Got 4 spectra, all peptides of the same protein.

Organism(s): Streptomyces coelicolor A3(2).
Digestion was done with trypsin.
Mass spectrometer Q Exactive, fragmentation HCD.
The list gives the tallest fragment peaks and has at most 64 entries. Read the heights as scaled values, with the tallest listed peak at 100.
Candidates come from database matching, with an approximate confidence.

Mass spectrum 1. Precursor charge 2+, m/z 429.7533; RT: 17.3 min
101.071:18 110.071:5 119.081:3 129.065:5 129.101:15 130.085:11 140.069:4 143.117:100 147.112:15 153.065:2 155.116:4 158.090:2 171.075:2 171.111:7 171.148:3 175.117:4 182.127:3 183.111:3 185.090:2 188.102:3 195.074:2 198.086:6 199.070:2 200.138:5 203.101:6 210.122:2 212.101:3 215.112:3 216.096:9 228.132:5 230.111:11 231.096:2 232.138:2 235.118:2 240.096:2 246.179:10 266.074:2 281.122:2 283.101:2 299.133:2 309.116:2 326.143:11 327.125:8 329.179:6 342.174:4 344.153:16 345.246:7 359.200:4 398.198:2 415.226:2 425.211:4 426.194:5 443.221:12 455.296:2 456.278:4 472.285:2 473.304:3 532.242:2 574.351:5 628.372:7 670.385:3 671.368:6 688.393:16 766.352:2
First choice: GINTQVVK 99%
Peak identities:
* 147.11 = y1 +K
* 246.18 = y2 +V
* 345.25 = y3 +V
* 473.30 = y4 +Q
* 574.35 = y5 +T
* 688.39 = y6 +N
* 171.11 = b2 +GI
* 129.10 = y1-H2O
* 130.09 = y1-NH3
* 455.30 = y4-H2O
* 456.28 = y4-NH3
* 670.39 = y6-H2O
* 671.37 = y6-NH3
* 143.12 = a2
* 188.10 = int. NT-CO
* 198.09 = int. NT-H2O
* 200.14 = int. IN-CO
* 212.10 = int. TQ-H2O
* 216.10 = int. NT
* 228.13 = int. IN
* 230.11 = int. TQ
* 326.14 = int. NTQ-H2O
* 329.18 = int. INT
* 344.15 = int. NTQ
* 443.22 = int. NTQV
* 101.07 = imm Q

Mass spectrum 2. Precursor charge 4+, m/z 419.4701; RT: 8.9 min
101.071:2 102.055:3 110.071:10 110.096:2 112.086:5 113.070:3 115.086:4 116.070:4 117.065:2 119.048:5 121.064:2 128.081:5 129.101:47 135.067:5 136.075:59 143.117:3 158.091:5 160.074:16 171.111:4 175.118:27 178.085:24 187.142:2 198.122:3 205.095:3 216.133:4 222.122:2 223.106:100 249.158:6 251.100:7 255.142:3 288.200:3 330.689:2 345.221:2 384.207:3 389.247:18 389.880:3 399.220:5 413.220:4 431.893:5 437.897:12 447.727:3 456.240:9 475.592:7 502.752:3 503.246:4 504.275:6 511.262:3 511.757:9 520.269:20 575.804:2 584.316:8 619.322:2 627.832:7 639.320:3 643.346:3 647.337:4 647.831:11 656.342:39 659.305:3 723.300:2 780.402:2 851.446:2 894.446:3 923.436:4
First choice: SYIGSKQNHRDTLR 99%
Peak identities:
* 175.12 = y1 +R
* 288.20 = y2 +L
* 389.25 = y3 +T
* 504.28 = y4 +D
* 330.69 = y5²⁺ +R
* 399.22 = y6²⁺ +H
* 456.24 = y7²⁺ +N
* 520.27 = y8²⁺ +Q
* 584.32 = y9²⁺ +K
* 389.88 = y9³⁺
* 627.83 = y10²⁺ +S
* 656.34 = y11²⁺ +G
* 437.90 = y11³⁺
* 475.59 = y12³⁺ +I
* 251.10 = b2 +SY
* 158.09 = y1-NH3
* 643.35 = y5-NH3
* 780.40 = y6-NH3
* 894.45 = y7-NH3
* 447.73 = y7-NH3²⁺
* 511.26 = y8-H2O²⁺
* 511.76 = y8-NH3²⁺
* 575.80 = y9-NH3²⁺
* 619.32 = y10-NH3²⁺
* 647.34 = y11-H2O²⁺
* 647.83 = y11-NH3²⁺
* 223.11 = a2
* 143.12 = int. IG-CO
* 171.11 = int. IG
* 198.12 = int. SK-H2O
* 216.13 = int. SK
* 101.07 = imm Q
* 110.07 = imm H
* 112.09 = imm R-NH3
* 136.08 = imm Y

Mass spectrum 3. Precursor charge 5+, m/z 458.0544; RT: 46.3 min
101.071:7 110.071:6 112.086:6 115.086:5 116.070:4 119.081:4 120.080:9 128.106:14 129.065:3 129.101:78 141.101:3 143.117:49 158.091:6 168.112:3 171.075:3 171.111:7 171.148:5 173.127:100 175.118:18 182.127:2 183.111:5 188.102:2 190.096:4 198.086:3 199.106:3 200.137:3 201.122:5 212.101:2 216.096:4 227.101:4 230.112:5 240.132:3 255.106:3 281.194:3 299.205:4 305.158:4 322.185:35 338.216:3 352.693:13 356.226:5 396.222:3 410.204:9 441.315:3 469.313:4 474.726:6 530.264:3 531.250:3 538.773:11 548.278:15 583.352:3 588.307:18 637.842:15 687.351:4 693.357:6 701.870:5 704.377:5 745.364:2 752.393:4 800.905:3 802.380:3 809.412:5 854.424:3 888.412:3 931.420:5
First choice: SLGLKGINTQVVKEDRPEFR 99%
Peak identities:
* 175.12 = y1 +R
* 322.19 = y2 +F
* 548.28 = y4 +PE
* 704.38 = y5 +R
* 352.69 = y5²⁺
* 410.20 = y6²⁺ +D
* 474.73 = y7²⁺ +E
* 538.77 = y8²⁺ +K
* 588.31 = y9²⁺ +V
* 637.84 = y10²⁺ +V
* 701.87 = y11²⁺ +Q
* 752.39 = y12²⁺ +T
* 809.41 = y13²⁺ +N
* 201.12 = b2 +SL
* 158.09 = y1-NH3
* 305.16 = y2-NH3
* 530.26 = y4-H2O
* 531.25 = y4-NH3
* 687.35 = y5-NH3
* 802.38 = y6-NH3
* 931.42 = y7-NH3
* 693.36 = y11-NH3²⁺
* 800.91 = y13-NH3²⁺
* 183.11 = b2-H2O
* 240.13 = b3-H2O
* 173.13 = a2
* 143.12 = int. LG-CO
* 171.11 = int. LG
* 188.10 = int. NT-CO
* 198.09 = int. NT-H2O
* 199.11 = int. PE-CO
* 212.10 = int. TQ-H2O
* 216.10 = int. NT
* 227.10 = int. PE
* 230.11 = int. TQ
* 299.21 = int. GLK
* 356.23 = int. GLKG
* 101.07 = imm Q
* 112.09 = imm R-NH3
* 120.08 = imm F

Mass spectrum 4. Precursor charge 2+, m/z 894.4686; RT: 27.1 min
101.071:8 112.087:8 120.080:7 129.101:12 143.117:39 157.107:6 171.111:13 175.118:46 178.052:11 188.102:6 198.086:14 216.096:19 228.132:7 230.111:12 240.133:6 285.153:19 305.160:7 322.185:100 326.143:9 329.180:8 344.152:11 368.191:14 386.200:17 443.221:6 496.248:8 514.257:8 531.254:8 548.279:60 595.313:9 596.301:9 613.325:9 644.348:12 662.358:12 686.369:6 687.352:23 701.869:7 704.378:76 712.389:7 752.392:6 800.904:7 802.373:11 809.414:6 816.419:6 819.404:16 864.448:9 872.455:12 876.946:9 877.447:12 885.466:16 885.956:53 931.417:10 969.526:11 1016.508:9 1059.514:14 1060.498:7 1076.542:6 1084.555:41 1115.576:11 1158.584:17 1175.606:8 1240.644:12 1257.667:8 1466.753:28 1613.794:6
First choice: GINTQVVKEDRPEFR 99%
Peak identities:
* 175.12 = y1 +R
* 322.19 = y2 +F
* 548.28 = y4 +PE
* 704.38 = y5 +R
* 819.40 = y6 +D
* 1076.54 = y8 +KE
* 1175.61 = y9 +V
* 701.87 = y11²⁺ +QV
* 752.39 = y12²⁺ +T
* 809.41 = y13²⁺ +N
* 171.11 = b2 +GI
* 285.15 = b3 +N
* 386.20 = b4 +T
* 514.26 = b5 +Q
* 613.33 = b6 +V
* 712.39 = b7 +V
* 969.53 = b9 +KE
* 1084.56 = b10 +D
* 1240.64 = b11 +R
* 1466.75 = b13 +PE
* 157.11 = y1-H2O
* 305.16 = y2-NH3
* 531.25 = y4-NH3
* 686.37 = y5-H2O
* 687.35 = y5-NH3
* 802.37 = y6-NH3
* 931.42 = y7-NH3
* 1059.51 = y8-NH3
* 1158.58 = y9-NH3
* 800.90 = y13-NH3²⁺
* 368.19 = b4-H2O
* 496.25 = b5-H2O
* 595.31 = b6-H2O
* 596.30 = b6-NH3
* 143.12 = a2
* 885.47 = precursor-H2O²⁺
* 885.96 = precursor-NH3²⁺
* 188.10 = int. NT-CO
* 198.09 = int. NT-H2O
* 216.10 = int. NT
* 228.13 = int. IN
* 230.11 = int. TQ
* 326.14 = int. NTQ-H2O
* 329.18 = int. INT
* 344.15 = int. NTQ
* 443.22 = int. NTQV
* 101.07 = imm Q
* 112.09 = imm R-NH3
* 120.08 = imm F

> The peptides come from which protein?
Large ribosomal subunit protein uL30 (rpmD, P46789).

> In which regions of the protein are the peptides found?
SYIGSKQNHRDTLR (11-24), SLGLKGINTQVVKEDRPEFR (25-44), GINTQVVK (30-37), GINTQVVKEDRPEFR (30-44).

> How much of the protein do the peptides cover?
Residues covered: 34; residues in the protein: 60; coverage: 57%.